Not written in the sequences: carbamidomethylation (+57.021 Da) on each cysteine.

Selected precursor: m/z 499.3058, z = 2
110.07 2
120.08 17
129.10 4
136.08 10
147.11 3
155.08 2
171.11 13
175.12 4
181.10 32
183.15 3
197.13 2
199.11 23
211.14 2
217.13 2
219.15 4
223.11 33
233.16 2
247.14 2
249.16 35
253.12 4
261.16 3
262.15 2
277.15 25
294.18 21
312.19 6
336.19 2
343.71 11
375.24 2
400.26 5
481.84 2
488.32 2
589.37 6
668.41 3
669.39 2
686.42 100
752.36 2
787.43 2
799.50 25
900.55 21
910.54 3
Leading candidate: PTLPTLLSR
Chance of being right: 99%
Could also be: none found
PTMs: none; Share of listed intensity explained: 64%; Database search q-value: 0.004; Observed mass: 996.597 Da
Identified fragments: a2 171.11, y1 175.12, b2-H2O 181.10, LP-CO internal 183.15, b2 199.11, LP internal 211.14, y2 262.15, b3-H2O 294.18, b3 312.19, y6^2 343.71, y3 375.24, y7^2 400.26, y4 488.32, y5 589.37, y6-H2O 668.41, y6-NH3 669.39, y6 686.42, y7 799.50, y8 900.55

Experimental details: The sample: run type: standard; material: synthetic tryptic peptide pool. Acquisition: HCD on Orbitrap Fusion ETD. Origin: chemical peptide synthesis.